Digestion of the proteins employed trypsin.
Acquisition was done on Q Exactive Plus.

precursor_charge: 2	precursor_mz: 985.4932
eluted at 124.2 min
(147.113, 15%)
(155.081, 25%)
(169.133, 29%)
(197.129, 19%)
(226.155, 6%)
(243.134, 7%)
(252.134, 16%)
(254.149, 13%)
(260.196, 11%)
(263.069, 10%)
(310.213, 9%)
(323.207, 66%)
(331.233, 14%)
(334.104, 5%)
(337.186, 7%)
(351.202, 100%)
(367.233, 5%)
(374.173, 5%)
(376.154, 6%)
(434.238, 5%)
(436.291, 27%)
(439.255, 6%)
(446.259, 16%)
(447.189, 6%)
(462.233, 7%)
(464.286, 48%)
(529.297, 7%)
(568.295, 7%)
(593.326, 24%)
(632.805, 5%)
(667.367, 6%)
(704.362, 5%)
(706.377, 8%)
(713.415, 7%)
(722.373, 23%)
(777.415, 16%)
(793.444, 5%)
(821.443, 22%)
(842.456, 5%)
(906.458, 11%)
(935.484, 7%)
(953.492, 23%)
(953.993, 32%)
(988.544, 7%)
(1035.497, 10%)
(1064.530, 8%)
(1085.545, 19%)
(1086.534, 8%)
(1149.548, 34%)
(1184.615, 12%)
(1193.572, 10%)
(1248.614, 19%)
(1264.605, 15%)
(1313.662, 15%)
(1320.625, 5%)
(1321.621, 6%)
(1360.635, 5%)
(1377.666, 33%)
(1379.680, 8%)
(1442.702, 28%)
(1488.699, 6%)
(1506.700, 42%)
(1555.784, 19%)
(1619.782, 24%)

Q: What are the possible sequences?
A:
1) PGPVIEEVNEEALM(+15.99)DAIK: high

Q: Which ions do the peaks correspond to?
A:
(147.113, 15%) y1
(155.081, 25%) b2
(169.133, 29%) int(PV-CO)
(197.129, 19%) int(PV)
(226.155, 6%) unknown
(243.134, 7%) int(IE)
(252.134, 16%) b3
(254.149, 13%) int(GPV)
(260.196, 11%) y2
(263.069, 10%) int(M(+15.99)D)
(310.213, 9%) int(PVI)
(323.207, 66%) a4
(331.233, 14%) y3
(334.104, 5%) int(M(+15.99)DA)
(337.186, 7%) unknown
(351.202, 100%) b4
(367.233, 5%) int(GPVI)
(374.173, 5%) unknown
(376.154, 6%) int(LM(+15.99)D)
(434.238, 5%) unknown
(436.291, 27%) a5
(439.255, 6%) int(PVIE)
(446.259, 16%) y4
(447.189, 6%) int(ALM(+15.99)D)
(462.233, 7%) unknown
(464.286, 48%) b5
(529.297, 7%) y5-CH4SO
(568.295, 7%) int(PVIEE)
(593.326, 24%) b6
(632.805, 5%) unknown
(667.367, 6%) int(PVIEEV)
(704.362, 5%) b7-H2O
(706.377, 8%) y6
(713.415, 7%) y7-CH4SO
(722.373, 23%) b7
(777.415, 16%) y7
(793.444, 5%) a8
(821.443, 22%) b8
(842.456, 5%) y8-CH4SO
(906.458, 11%) y8
(935.484, 7%) b9
(953.492, 23%) precursor-CH4SO++
(953.993, 32%) precursor-CH4SO++ 13C
(988.544, 7%) unknown
(1035.497, 10%) y9
(1064.530, 8%) b10
(1085.545, 19%) y10-CH4SO
(1086.534, 8%) unknown
(1149.548, 34%) y10
(1184.615, 12%) y11-CH4SO
(1193.572, 10%) b11
(1248.614, 19%) y11
(1264.605, 15%) b12
(1313.662, 15%) y12-CH4SO
(1320.625, 5%) unknown
(1321.621, 6%) unknown
(1360.635, 5%) y12-NH3
(1377.666, 33%) unknown
(1379.680, 8%) unknown
(1442.702, 28%) y13-CH4SO
(1488.699, 6%) y13-H2O
(1506.700, 42%) y13
(1555.784, 19%) y14-CH4SO
(1619.782, 24%) y14

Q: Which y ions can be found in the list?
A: y1, y2, y3, y4, y6, y7, y8, y9, y10, y11, y13 and y14.